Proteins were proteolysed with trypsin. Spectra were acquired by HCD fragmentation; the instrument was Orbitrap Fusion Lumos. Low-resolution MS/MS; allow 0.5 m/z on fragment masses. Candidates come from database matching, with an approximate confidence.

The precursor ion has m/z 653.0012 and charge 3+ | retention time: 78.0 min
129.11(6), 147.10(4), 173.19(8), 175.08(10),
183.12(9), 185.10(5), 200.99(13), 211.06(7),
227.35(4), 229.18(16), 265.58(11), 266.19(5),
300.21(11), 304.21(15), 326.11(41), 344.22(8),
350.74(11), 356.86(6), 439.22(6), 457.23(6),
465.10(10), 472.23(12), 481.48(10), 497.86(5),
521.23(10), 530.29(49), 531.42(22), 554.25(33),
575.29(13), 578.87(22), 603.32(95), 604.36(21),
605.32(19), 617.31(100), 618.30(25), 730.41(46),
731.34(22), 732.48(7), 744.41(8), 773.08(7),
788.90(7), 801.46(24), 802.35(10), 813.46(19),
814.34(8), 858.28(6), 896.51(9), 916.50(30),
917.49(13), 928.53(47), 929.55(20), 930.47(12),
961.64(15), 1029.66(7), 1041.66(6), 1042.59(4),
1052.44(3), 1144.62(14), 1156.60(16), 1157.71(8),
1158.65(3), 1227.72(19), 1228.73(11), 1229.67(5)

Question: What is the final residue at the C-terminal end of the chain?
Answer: Residue: arginine (R).

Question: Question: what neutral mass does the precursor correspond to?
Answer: In daltons, 1955.982, from (m/z − 1.00728) × 3.

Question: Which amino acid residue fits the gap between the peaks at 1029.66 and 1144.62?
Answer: Difference 114.96, in line with aspartate (D) (residue mass 115.03).

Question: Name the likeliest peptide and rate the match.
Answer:
* RMLAMPLDLDALSPEER 0.99

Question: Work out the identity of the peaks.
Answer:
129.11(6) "a1", 147.10(4) "?", 173.19(8) "?", 175.08(10) "y1",
183.12(9) "?", 185.10(5) "?", 200.99(13) "?", 211.06(7) "?",
227.35(4) "?", 229.18(16) "?", 265.58(11) "y4++", 266.19(5) "?",
300.21(11) "?", 304.21(15) "y2", 326.11(41) "?", 344.22(8) "?",
350.74(11) "b6++", 356.86(6) "?", 439.22(6) "?", 457.23(6) "?",
465.10(10) "b8++", 472.23(12) "b4", 481.48(10) "?", 497.86(5) "?",
521.23(10) "b9++", 530.29(49) "y4", 531.42(22) "y4 isotope", 554.25(33) "?",
575.29(13) "?", 578.87(22) "b10++", 603.32(95) "b5", 604.36(21) "b5 isotope",
605.32(19) "?", 617.31(100) "y5", 618.30(25) "y5 isotope", 730.41(46) "y6",
731.34(22) "y6 isotope", 732.48(7) "?", 744.41(8) "?", 773.08(7) "?",
788.90(7) "?", 801.46(24) "y7", 802.35(10) "y7 isotope", 813.46(19) "b7",
814.34(8) "b7 isotope", 858.28(6) "?", 896.51(9) "?", 916.50(30) "y8",
917.49(13) "y8 isotope", 928.53(47) "b8", 929.55(20) "b8 isotope", 930.47(12) "?",
961.64(15) "?", 1029.66(7) "y9", 1041.66(6) "b9", 1042.59(4) "b9 isotope",
1052.44(3) "?", 1144.62(14) "y10", 1156.60(16) "b10", 1157.71(8) "b10 isotope",
1158.65(3) "?", 1227.72(19) "b11", 1228.73(11) "b11 isotope", 1229.67(5) "?"

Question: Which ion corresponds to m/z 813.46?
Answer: mz=813.46; ion=b7; description=the first 7 residues (RMLAMPL), charge 1+

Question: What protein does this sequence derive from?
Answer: Large ribosomal subunit protein mL55 (Mrpl55, Q9CZ83), residues 72 to 88.

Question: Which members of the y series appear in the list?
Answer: y1, y2, y4, y5, y6, y7, y8, y9 and y10.

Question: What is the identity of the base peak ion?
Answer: The peak at m/z 617.31 is y5: the last 5 residues (SPEER), charge 1+.